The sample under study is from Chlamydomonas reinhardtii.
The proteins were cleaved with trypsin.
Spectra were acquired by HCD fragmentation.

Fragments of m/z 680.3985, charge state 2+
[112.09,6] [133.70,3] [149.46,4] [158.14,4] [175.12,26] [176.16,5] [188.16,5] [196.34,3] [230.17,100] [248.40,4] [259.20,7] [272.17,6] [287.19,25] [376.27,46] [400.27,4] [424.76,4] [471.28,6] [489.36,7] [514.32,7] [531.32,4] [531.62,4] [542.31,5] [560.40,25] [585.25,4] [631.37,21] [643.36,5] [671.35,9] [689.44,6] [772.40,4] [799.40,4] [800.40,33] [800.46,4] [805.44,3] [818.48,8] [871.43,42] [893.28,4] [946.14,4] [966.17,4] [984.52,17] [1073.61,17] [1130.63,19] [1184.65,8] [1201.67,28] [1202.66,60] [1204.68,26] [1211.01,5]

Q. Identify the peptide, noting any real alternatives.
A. {"(tmt)-GPSAEEAIK(tmt)": "firm"}

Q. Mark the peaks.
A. whole tag 230.17, a1 259.20, b1 287.19, y1 376.27, b3 471.28, y2 489.36, a4 514.32, b4 542.31, y3 560.40, int. PSAEEA 585.25, a5 643.36, b5 671.35, y4 689.44, a6 772.40, b6 800.40, y5-H2O 800.46, y5 818.48, b7 871.43, b8 984.52, y8 1073.61